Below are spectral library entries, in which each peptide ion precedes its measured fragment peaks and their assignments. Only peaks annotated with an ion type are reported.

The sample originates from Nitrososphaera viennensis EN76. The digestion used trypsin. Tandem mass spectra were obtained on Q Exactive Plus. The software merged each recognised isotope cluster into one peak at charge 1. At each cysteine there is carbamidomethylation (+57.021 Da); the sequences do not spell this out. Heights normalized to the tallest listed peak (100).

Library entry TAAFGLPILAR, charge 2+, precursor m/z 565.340
86.097;94.1 <imm. L/I>
120.081;51.9 <imm. F>
145.097;55.9 <a2>
173.092;96.9 <b2>
191.118;8.1 <int. AF-CO>
219.113;4.1 <int. AF>
244.129;41.0 <b3>
276.134;9.9 <int. AFG>
569.375;100.0 <y5>
682.468;8.2 <y6>
739.482;67.8 <y7>
886.545;29.5 <y8>
957.579;28.5 <y9>
P(correct): 99%

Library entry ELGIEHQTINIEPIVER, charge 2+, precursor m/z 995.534
143.118;2.0 <int. LG-CO>
171.112;1.1 <int. LG>
175.119;17.7 <y1>
215.140;2.1 <a2>
225.123;1.5 <b2-H2O>
243.134;2.0 <b2>
249.098;1.8 <int. EH-H2O>
266.125;4.7 <int. HQ>
267.109;6.1 <int. EH>
300.155;11.2 <b3>
304.161;4.3 <y2>
395.230;2.2 <b4-H2O>
403.230;1.7 <y3>
542.279;2.2 <b5>
613.368;49.2 <y5>
651.347;4.7 <a6>
661.329;2.2 <b6-H2O>
679.339;16.4 <b6>
715.896;1.3 <y12-H2O(2+)>
742.407;17.1 <y6>
789.396;6.3 <b7-H2O>
807.402;9.2 <b7>
855.494;6.3 <y7>
908.452;8.5 <b8>
969.534;33.9 <y8>
1003.516;1.7 <b9-H2O>
1082.623;24.1 <y9>
1135.564;2.6 <b10>
1183.667;55.3 <y10>
1294.701;3.4 <y11-NH3>
1311.728;38.1 <y11>
1359.700;1.5 <b12-H2O>
1377.716;2.1 <b12>
1448.787;46.2 <y12>
1577.832;8.9 <y13>
1747.935;10.6 <y15>
1990.057;100.0 <prec>
P(correct): 99%